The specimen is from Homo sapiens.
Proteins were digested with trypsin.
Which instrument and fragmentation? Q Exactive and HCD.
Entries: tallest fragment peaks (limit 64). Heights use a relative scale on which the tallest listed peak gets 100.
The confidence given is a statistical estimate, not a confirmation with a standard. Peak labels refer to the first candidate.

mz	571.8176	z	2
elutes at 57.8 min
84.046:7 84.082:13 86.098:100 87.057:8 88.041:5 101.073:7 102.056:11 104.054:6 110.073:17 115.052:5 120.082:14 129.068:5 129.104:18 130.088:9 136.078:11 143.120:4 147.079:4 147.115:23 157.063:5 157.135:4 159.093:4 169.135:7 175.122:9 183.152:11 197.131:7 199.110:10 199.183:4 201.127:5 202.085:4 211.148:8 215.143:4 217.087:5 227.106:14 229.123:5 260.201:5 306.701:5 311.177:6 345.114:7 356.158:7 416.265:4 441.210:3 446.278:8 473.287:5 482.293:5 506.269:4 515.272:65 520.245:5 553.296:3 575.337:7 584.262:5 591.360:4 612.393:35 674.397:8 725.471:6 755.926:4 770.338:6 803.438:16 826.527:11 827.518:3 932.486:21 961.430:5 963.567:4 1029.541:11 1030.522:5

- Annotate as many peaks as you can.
  147.115 (y(1)+ +K), 260.201 (y(2)+ +I), 446.278 (y(3)+ +W), 674.397 (y(5)+ +VE), 803.438 (y(6)+ +E), 932.486 (y(7)+ +E), 1029.541 (y(8)+ +P), 515.272 (y(8)++), 211.148 (b(2)+ +LP), 129.104 (y(1)-H2O+), 130.088 (y(1)-NH3+), 506.269 (y(8)-H2O++), 183.152 (a(2)+), 199.110 (internal PE-CO), 201.127 (internal EV-CO), 227.106 (internal PE), 229.123 (internal EV), 584.262 (internal PEEVE), 84.046 (imm E-H2O), 84.082 (imm K-NH3), 86.098 (imm L/I), 102.056 (imm E), 159.093 (imm W)

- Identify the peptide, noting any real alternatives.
  1. LPEEVEWIK | 99%

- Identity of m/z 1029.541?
  Assignment for m/z 1029.541: y(8)+, i.e. the last 8 residues (PEEVEWIK), charge 1+.